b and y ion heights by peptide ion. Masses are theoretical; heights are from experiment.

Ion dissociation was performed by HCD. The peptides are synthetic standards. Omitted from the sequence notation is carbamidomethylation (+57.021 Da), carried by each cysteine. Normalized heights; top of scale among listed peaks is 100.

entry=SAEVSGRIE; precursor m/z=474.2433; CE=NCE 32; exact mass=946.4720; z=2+
# m/z  norm. int. (%)  assignment
148.060  5.0  y1+
159.076  46.4  b2+
261.145  2.0  y2+
281.153  5.8  y5++
288.119  30.7  b3+
387.187  1.7  b4+
417.246  2.2  y3+
474.267  27.6  y4+
561.299  100.0  y5+
660.367  61.3  y6+
687.342  2.1  b7+
789.410  38.5  y7+
860.447  1.6  y8+
//

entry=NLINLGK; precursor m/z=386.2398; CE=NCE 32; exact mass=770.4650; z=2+
# m/z  norm. int. (%)  assignment
147.113  32.7  y1+
204.134  87.3  y2+
228.134  78.6  b2+
272.676  1.9  y5++
317.218  63.0  y3+
329.218  1.4  y6++
341.218  19.8  b3+
431.261  91.1  y4+
544.345  100.0  y5+
657.429  11.1  y6+
//

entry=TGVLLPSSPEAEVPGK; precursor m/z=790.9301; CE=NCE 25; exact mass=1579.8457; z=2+
# m/z  norm. int. (%)  assignment
147.113  0.4  y1+
159.076  0.9  b2+
204.134  0.5  y2+
258.145  19.6  b3+
301.187  16.9  y3+
371.229  36.9  b4+
400.255  2.8  y4+
413.719  0.2  y8++
457.235  0.1  y9++
484.313  35.4  b5+
529.298  0.7  y5+
549.277  12.7  y11++
581.366  1.2  b6+
600.335  1.0  y6+
605.819  6.0  y12++
662.361  0.5  y13++
668.398  0.5  b7+
711.896  0.2  y14++
729.378  0.1  y7+
740.406  0.1  y15++
755.430  1.5  b8+
826.430  4.7  y8+
913.463  1.8  y9+
981.525  0.1  b10+
1000.495  2.3  y10+
1052.562  0.2  b11+
1097.547  100.0  y11+
1181.605  0.9  b12+
1210.631  8.3  y12+
1280.673  3.8  b13+
1323.715  2.7  y13+
1377.726  0.1  b14+
1434.747  0.1  b15+
//

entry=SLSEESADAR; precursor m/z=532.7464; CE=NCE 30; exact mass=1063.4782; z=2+
# m/z  norm. int. (%)  assignment
175.119  9.7  y1+
201.123  39.9  b2+
246.156  24.8  y2+
288.155  8.0  b3+
361.183  5.7  y3+
417.198  2.3  b4+
432.220  8.5  y4+
432.688  5.5  y8++
489.230  3.2  y9++
519.252  36.2  y5+
648.295  39.3  y6+
777.337  20.5  y7+
864.369  100.0  y8+
//